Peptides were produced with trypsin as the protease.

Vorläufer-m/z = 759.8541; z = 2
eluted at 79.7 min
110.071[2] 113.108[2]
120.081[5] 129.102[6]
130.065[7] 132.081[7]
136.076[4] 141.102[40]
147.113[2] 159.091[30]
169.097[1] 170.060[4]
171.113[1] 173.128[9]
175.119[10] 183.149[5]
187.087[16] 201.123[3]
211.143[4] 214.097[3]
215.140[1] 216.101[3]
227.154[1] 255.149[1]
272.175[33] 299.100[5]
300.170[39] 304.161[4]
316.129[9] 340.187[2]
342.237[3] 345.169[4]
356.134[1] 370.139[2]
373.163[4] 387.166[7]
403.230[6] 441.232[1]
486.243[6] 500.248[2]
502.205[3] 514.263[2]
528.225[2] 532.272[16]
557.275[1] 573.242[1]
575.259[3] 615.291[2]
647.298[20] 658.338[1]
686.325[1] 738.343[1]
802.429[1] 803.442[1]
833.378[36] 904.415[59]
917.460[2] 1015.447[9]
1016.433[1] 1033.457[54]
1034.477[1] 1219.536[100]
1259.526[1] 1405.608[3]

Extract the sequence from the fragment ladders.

The precursor is at m/z 759.8541, its charge is 2+, and its neutral mass is 1517.694 Da.

The y-ion series, read from the C-terminus, with a start of 19.018 (water plus a proton):
y1 175.119: +156.101 = R
y2 304.161: +129.042 = E
y3 403.230: +99.069 = V
y4 532.272: +129.042 = E
y5 647.298: +115.026 = D
y6 833.378: +186.080 = W
y7 904.415: +71.037 = A
y8 1033.457: +129.042 = E
y9 1219.536: +186.079 = W
y10 1405.608: +186.072 = W
MH+ minus the last y ion: 113.09 = L/I

In the b series, reading runs from the N-terminus and begins at a proton (1.007):
b2 300.170: +299.163 = a mass that would fit L/I + W
b4 615.291: +315.121 = a mass that would fit E + W
b5 686.325: +71.034 = A

LWWEAWDEVER matches; calculated mass 1517.694 Da. The ladders do not distinguish L from I.

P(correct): 99%
Peaks accounted for: 1219.536 = y9, 904.415 = y7, 1033.457 = y8, 300.170 = b2, 833.378 = y6, 272.175 = a2, 159.091 = imm(W), 647.298 = y5, 532.272 = y4, 175.119 = y1, 1015.447 = y8-18, 316.129 = internal WE, 387.166 = internal WEA, 403.230 = y3, 373.163 = internal WW, 345.169 = internal WW-28, 304.161 = y2, 502.205 = internal WWE, 1405.608 = y10, 514.263 = y4-18, 615.291 = b4, 1016.433 = y8-17, 686.325 = b5, 573.242 = internal WWEA, 658.338 = a5